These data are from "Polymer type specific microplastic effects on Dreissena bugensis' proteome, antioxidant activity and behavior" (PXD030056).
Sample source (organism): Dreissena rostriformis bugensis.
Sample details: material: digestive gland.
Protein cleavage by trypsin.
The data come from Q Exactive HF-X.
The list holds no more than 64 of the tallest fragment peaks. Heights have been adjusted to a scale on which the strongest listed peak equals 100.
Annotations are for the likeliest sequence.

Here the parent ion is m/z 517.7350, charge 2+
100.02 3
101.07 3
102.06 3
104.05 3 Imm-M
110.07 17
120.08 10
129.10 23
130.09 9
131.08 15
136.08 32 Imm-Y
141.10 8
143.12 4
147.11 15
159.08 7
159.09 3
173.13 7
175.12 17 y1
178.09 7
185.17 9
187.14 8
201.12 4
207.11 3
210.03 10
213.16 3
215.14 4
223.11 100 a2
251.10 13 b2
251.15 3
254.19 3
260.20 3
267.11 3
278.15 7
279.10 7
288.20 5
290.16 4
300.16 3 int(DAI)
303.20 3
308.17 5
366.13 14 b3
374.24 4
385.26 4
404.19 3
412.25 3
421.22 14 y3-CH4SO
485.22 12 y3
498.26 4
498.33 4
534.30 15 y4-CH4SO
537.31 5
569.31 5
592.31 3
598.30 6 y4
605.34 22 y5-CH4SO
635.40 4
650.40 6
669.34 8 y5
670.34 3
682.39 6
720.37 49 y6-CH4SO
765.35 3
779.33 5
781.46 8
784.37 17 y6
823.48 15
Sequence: SYDAIYM[Oxidation]R
Confidence: firm
PTMs: oxidation on M7; Formula: C45H67N11O15S; Calculated monoisotopic mass: 1033.4539 Da; Explained intensity: 52%; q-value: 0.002; Protein match: Uncharacterized protein (DPMN_088270, A0A9D4KTT1); Residues whose order the peaks leave open: S1-Y2, Y6-M7